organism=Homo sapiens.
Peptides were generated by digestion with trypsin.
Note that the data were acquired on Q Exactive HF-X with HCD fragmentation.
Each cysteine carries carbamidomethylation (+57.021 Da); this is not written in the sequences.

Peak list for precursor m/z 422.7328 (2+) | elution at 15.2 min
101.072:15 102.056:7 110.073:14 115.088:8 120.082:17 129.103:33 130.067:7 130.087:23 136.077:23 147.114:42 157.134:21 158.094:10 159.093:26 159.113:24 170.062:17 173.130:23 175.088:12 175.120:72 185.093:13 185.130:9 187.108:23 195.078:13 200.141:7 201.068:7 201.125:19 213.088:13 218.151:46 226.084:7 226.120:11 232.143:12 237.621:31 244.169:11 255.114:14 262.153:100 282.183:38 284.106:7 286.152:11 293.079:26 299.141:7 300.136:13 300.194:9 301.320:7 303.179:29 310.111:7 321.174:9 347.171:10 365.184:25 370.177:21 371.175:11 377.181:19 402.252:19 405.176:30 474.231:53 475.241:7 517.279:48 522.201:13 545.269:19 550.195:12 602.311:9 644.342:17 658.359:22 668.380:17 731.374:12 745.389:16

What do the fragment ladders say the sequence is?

The neutral mass is 843.451 Da for the 2+ precursor at m/z 422.7328.

The y ladder begins at 19.018 (water plus a proton) and is read from the C-terminus:
y1 175.120: +156.102 = R
y2 262.153: +87.033 = S
y3 377.181: +115.028 = a mass that would fit D
y4 474.231: +97.050 = P
y5 545.269: +71.038 = A
y6 658.359: +113.090 = L/I
y7 745.389: +87.030 = S
Mass difference, last y ion to MH+: 99.07 = V

The b series goes from the N-terminus, and its starting value is a proton (1.007):
b2 187.108: +186.101 = a gap (could be S + V, in either order)
b3 300.194: +113.086 = L/I

Combined: VSLAP[115.028 Da]SR. These steps give only the mass of each gap. L stands for leucine or isoleucine, which have the same mass.

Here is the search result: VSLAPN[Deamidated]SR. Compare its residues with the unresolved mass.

Gap 115.028 -> N[Deamidated] (115.027)
Its calculated mass is 843.445 Da, and the precursor gives 843.451.

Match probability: 0.99
Peak labels: {"y2": 262.153, "y1": 175.120, "y4": 474.231, "b3-H2O": 282.183, "y4^2": 237.621, "a2": 159.113, "b2": 187.108, "y6": 658.359, "y3": 377.181, "y5": 545.269, "y7": 745.389, "y1-NH3": 158.094, "b3": 300.194}